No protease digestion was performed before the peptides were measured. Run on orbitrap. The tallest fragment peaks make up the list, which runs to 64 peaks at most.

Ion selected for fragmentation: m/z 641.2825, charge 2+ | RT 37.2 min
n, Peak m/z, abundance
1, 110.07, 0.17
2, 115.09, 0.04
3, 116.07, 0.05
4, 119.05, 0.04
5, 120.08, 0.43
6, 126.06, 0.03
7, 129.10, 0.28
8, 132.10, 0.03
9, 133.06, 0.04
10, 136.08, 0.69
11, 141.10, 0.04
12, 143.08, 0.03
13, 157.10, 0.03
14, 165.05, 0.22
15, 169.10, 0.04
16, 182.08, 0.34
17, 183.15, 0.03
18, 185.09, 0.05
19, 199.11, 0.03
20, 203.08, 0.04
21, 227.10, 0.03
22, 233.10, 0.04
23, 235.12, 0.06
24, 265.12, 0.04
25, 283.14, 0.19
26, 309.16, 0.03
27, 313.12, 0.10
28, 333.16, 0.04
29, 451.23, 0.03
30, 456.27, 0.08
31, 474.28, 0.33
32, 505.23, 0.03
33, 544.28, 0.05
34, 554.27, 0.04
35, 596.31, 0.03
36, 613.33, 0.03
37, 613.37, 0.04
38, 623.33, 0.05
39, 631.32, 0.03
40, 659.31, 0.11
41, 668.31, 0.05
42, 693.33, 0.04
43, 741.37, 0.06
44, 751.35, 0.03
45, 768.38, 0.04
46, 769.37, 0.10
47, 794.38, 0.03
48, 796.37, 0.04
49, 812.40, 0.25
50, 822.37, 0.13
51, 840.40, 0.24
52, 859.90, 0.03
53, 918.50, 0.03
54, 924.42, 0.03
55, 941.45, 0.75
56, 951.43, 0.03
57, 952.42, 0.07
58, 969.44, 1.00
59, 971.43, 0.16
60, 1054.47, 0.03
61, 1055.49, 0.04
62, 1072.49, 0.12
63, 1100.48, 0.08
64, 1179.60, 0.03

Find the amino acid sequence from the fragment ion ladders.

The precursor, m/z 641.2825 with charge state 2+, has neutral mass 1280.550 Da.

Take water plus a proton (19.018) as the start and read the y series from the C-terminus:
y1 182.08: +163.06 = Y
y2 313.12: +131.04 = M
y(n) 971.43: +658.31 = a gap of unknown composition
Mass difference, last y ion to MH+: 310.13 = a gap consistent with F + Y

b ladder (N-terminus first), start = proton (1.007):
b(n) 554.27: +553.26 = a gap of unknown composition
b(n) 668.31: +114.04 = N
b(n) 769.37: +101.06 = T
b(n) 840.40: +71.03 = A
b(n) 969.44: +129.04 = E
b(n) 1100.48: +131.04 = M
Gap between the last b ion and the whole peptide (MH+, less water): 163.07 = Y

b 554.27 plus y 971.43 differs from the neutral mass plus two protons by 243.13 = a gap consistent with D + K, or R + S

Result: [310.13][243.13]NTAEMY, incomplete where a mass is shown.

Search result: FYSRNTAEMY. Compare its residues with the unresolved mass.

FY weighs 310.132, for the gap of 310.13.
SR weighs 243.133, for the gap of 243.13.
The peptide's calculated mass is 1280.550 Da.

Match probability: 99%
Annotated peaks: y_1 +Y (182.08), y_2 +M (313.12), y_8 (971.43), b_4 (554.27), b_5 +N (668.31), b_6 +T (769.37), b_7 +A (840.40), b_8 +E (969.44), b_9 +M (1100.48), b_6-H2O (751.35), b_8-H2O (951.43), b_8-NH3 (952.42), a_2 (283.14), a_6 (741.37), a_7 (812.40), a_8 (941.45), a_9 (1072.49), imm F (120.08), imm Y (136.08)